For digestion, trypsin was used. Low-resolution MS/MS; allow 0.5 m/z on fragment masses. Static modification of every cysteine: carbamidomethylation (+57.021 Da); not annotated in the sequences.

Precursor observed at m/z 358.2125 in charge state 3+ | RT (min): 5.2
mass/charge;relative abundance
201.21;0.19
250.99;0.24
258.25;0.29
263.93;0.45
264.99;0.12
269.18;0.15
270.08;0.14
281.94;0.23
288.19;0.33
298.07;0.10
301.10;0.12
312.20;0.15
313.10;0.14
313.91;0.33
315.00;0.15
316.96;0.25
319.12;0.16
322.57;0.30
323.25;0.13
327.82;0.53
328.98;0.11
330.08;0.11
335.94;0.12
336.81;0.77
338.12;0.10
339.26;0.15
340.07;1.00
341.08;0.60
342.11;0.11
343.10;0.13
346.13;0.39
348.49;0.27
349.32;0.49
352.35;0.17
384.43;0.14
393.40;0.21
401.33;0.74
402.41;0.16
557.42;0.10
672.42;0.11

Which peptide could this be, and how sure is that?
SRQGSGVILR
Assignment confidence: high, 98%
Other possibilities: none

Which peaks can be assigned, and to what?
y2 at 288.19; y3 at 401.33; y5 at 557.42; y6^2+ at 322.57; b7 at 672.42; b7^2+ at 336.81; b8^2+ at 393.40; b7-H2O^2+ at 327.82; parent-H2O^3+ at 352.35; y3 M+1 at 402.41

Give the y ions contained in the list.
y2, y3, y5 and y6.